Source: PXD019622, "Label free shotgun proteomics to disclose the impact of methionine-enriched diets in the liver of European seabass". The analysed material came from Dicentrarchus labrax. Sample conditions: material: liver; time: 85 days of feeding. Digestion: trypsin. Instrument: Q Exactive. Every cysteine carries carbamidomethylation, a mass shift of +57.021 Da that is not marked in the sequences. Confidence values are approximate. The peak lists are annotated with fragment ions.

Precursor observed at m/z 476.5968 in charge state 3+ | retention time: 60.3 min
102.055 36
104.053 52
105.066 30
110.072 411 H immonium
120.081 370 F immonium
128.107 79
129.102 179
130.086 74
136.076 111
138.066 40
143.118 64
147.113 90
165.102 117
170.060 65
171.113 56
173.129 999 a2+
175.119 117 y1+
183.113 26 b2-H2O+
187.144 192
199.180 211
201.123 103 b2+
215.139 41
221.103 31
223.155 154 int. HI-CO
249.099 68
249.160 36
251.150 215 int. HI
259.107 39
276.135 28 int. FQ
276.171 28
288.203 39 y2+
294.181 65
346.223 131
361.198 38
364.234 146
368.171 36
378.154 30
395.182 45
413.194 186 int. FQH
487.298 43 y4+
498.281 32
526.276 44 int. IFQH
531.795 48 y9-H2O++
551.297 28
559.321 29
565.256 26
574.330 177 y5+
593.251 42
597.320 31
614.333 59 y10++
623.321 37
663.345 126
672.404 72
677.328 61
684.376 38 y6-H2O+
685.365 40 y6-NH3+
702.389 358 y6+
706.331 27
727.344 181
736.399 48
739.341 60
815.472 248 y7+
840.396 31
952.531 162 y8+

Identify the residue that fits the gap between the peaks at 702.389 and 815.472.
Delta = 113.083; match: leucine or isoleucine (L/I) (residue mass 113.084).

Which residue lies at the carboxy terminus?
The residue is arginine (R).

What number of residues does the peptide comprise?
Peptide length = 12 residues.

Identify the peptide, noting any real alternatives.
SIFQHIQSAQLR (confidence 99%)

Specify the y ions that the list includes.
y1, y2, y4, y5, y6, y7, y8 and y10.

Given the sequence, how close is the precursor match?
Error in ppm: +0.3 (calculated m/z 476.5966).

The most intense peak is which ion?
The ion observed at m/z 173.129 is a2+. It represents the first 2 residues (SI), charge 1+, minus CO.

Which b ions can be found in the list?
b2.